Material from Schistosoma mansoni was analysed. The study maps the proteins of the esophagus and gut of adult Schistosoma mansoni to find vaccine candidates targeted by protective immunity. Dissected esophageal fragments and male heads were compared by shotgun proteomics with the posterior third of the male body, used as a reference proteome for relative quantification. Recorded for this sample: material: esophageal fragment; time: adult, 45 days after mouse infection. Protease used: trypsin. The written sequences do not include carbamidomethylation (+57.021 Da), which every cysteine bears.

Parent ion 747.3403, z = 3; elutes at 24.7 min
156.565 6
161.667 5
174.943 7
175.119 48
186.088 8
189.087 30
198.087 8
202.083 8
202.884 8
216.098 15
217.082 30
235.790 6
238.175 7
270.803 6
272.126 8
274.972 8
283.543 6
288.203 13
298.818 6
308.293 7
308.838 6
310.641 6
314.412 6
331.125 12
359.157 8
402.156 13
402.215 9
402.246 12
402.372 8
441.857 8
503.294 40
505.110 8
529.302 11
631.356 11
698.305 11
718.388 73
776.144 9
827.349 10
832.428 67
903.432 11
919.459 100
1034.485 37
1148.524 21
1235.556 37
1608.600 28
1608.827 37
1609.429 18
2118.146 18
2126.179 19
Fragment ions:
175.119: y1 +R
288.203: y2 +I
503.294: y4 +NT
631.356: y5 +Q
718.388: y6 +S
832.428: y7 +N
919.459: y8 +S
1034.485: y9 +D
1148.524: y10 +N
1235.556: y11 +S
217.082: b2 +SE
331.125: b3 +N
698.305: b7-H2O
189.087: a2
186.088: internal NA
198.087: internal NT-H2O
202.083: internal SN
216.098: internal NT
Ranking:
1) SENANTVSTTSNDSNSQNTIR (0.99)
Mods: none
Molecular formula: C85H142N30O41
Calculated mass: 2238.9949 Da
Mass error: +1.9 ppm
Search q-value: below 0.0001